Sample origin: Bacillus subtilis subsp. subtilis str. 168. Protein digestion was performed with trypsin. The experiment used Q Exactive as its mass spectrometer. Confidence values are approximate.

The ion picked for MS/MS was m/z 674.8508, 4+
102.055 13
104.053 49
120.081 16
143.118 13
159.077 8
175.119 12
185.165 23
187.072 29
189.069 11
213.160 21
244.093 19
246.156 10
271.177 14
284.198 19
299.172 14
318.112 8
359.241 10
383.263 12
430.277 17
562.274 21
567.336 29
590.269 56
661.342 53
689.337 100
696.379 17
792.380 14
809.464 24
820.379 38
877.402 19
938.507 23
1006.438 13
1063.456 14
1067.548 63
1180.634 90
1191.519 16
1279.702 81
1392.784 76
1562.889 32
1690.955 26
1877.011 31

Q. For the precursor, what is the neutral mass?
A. By the relation M = (m/z − 1.00728) × 4, M is 2695.374 Da.

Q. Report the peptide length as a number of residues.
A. 25 residues long.

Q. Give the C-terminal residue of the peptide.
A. Arginine, symbol R.

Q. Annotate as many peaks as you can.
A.
y1: 175.12
y2: 246.16
y3: 359.24
y4: 430.28
y5: 567.34
y6: 696.38
y7: 809.46
y8: 938.51
y9: 1067.55
y10: 1180.63
y11: 1279.70
y12: 1392.78
y14: 1562.89
y16: 1690.96
y18: 1877.01
b5: 590.27
b6: 689.34
b7: 820.38
b8: 877.40
b9: 1006.44
b10: 1063.46
b12: 1191.52
a5: 562.27
a6: 661.34
a7: 792.38
int(GE-CO): 159.08
int(IV-CO): 185.17
int(GE): 187.07
int(MG): 189.07
int(IV): 213.16
int(GEG): 244.09
int(GII): 284.20
int(GAGI): 299.17
int(MGE): 318.11
int(GIIV): 383.26
E immonium: 102.06
M immonium: 104.05
F immonium: 120.08

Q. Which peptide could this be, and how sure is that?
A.
  NRDGFVMGEGAGIIVLEELEHALAR (99%)

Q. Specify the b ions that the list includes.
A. b5, b6, b7, b8, b9, b10 and b12.

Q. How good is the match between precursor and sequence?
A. The mass error is -0.4 ppm, as the calculated m/z is 674.8511.